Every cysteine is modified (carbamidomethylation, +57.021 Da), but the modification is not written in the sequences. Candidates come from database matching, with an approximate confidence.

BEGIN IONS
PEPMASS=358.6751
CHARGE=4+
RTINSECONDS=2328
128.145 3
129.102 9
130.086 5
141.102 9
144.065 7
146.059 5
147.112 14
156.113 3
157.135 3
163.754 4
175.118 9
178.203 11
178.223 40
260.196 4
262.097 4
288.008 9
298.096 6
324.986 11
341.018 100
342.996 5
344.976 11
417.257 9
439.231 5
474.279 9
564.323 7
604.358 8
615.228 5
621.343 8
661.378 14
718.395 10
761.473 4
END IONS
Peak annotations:
  175.12 y1
  417.26 y2
  474.28 y3
  621.34 y4
  718.40 y5
Match: VDTCHTPFGK[GG]R
How sure: 90%
Calculated monoisotopic mass: 1430.6725 Da | Error: -0.8 ppm | Explained intensity: 13% | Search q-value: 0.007 | Measured neutral mass: 1430.671 Da

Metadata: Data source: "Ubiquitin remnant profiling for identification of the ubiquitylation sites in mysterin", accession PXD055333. The sample was obtained from Homo sapiens. Digestion of the proteins employed trypsin. The mass spectrometer used was Orbitrap Fusion Lumos, with HCD as the fragmentation method.